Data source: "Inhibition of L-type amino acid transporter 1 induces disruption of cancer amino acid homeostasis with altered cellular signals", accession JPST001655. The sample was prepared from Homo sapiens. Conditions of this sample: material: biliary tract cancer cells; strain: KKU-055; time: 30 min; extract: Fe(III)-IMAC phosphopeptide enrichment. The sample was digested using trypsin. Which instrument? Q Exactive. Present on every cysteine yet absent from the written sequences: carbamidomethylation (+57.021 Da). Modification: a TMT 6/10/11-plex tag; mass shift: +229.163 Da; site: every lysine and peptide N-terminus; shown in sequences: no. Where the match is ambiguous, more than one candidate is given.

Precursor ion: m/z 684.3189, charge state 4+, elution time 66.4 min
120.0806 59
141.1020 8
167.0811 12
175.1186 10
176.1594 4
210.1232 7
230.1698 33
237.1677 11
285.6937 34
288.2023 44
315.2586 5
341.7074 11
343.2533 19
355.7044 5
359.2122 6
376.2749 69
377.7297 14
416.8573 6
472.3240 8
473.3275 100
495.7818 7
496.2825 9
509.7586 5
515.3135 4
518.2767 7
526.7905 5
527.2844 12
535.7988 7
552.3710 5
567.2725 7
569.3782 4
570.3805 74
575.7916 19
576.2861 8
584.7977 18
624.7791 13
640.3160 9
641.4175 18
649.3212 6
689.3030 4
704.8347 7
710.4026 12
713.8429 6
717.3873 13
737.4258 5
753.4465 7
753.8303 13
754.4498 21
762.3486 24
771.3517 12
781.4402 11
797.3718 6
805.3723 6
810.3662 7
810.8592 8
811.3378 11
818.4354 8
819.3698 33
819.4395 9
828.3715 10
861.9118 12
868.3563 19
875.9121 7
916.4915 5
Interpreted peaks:
immonium F: 120.0806
intact tag: 230.1698
y2²⁺: 237.1677
y3²⁺: 285.6937
b1: 359.2122
y1: 376.2749
b4-H3PO4²⁺: 377.7297
y2: 473.3275
b6-H3PO4²⁺: 509.7586
b2: 515.3135
y3-H2O: 552.3710
b7-H3PO4²⁺: 567.2725
y3: 570.3805
b8-H3PO4²⁺: 624.7791
y4: 641.4175
b9-H3PO4²⁺: 689.3030
b10-H3PO4²⁺: 753.8303
b4-H3PO4: 754.4498
b11-H3PO4²⁺: 811.3378
b12-H3PO4²⁺: 868.3563
Putative peptide: ERRT[Phospho]PS[Phospho]DDEEDNLFAPPK
Confidence: 0.99
Modified residues: phosphorylation on T4 and phosphorylation on S6; Chemical formula: C105[13C]8H180N28[15N]2O44P2; Monoisotopic mass: 2733.2454 Da; Precursor error: +0.4 ppm; Intensity explained: 53%; Measured neutral mass: 2733.246 Da